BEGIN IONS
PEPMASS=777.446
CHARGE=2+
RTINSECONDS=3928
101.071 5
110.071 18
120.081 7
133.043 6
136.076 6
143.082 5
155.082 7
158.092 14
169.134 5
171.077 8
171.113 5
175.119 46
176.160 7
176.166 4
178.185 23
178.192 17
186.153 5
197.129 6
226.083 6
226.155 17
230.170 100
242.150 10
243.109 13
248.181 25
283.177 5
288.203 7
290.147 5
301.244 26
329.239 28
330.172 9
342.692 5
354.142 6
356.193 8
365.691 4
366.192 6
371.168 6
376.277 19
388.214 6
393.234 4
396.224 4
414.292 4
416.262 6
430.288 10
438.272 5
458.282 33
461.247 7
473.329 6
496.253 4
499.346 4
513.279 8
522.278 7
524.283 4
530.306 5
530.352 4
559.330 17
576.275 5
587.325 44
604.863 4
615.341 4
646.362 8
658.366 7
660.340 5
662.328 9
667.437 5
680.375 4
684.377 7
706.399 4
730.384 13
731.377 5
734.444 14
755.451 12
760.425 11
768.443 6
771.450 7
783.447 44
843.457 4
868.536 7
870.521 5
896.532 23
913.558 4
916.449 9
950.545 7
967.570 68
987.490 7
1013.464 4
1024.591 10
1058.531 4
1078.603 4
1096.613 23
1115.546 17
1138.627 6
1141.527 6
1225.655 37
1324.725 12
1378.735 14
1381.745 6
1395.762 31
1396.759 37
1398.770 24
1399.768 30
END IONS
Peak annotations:
y1: 175.119
y2: 288.203
y3: 416.262
y4: 530.306
y5: 658.366
y6: 771.450
y7: 870.521
y8: 967.570
y9: 1096.613
y10: 1225.655
b1: 329.239
b2: 458.282
b3: 587.325
b4: 684.377
b5: 783.447
b6: 896.532
b7: 1024.591
b8: 1138.627
y1-NH3: 158.092
y4-NH3: 513.279
y8-NH3: 950.545
y9-H2O: 1078.603
a1: 301.244
a2: 430.288
a3: 559.330
a5: 755.451
a6: 868.536
precursor-H2O^2+: 768.443
internal-LQN: 356.193
internal-QNQ: 371.168
internal-PVLQ: 438.272
internal-PVLQNQ: 680.375
Q immonium: 101.071
whole tag: 230.170
Possible peptides:
  [TMT6plex]-VEEPVLQNQIR 99%
Mods: a TMT 6/10/11-plex tag on the N-terminus
Elemental formula: C65[13C]4H117N18[15N]O21
Matched intensity: 52%
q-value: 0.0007
Measured neutral mass: 1552.877 Da
Order taken from the database: none

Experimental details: Origin (species): Homo sapiens. Digestion: trypsin. Fragmentation: HCD; instrument: Q Exactive.